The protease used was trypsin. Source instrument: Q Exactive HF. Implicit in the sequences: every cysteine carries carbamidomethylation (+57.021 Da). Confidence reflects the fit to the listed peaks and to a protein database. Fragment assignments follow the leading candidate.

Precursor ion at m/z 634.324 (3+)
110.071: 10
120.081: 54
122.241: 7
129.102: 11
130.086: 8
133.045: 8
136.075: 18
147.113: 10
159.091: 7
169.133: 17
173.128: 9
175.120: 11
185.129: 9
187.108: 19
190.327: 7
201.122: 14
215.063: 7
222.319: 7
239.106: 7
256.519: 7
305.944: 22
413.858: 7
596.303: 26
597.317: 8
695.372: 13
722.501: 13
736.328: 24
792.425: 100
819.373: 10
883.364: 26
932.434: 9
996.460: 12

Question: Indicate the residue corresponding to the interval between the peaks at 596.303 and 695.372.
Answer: The gap amounts to 99.069; the matching residue is valine (V) at residue mass 99.068.

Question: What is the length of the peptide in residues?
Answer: 17 amino acid residues.

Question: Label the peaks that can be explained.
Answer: [(120.08, "imm. F"), (129.10, "y1-H2O"), (130.09, "y1-NH3"), (147.11, "y1"), (185.13, "b2"), (596.30, "y6"), (695.37, "y7"), (736.33, "b6"), (792.43, "y8"), (819.37, "b7-CH4SO"), (883.36, "b7"), (996.46, "b8")]

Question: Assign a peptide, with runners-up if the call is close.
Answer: LAM[Oxidation]QEFM[Oxidation]ILPVGASSFK
Posterior probability: 99%
Next best: none

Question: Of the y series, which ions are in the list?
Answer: y1, y6, y7 and y8.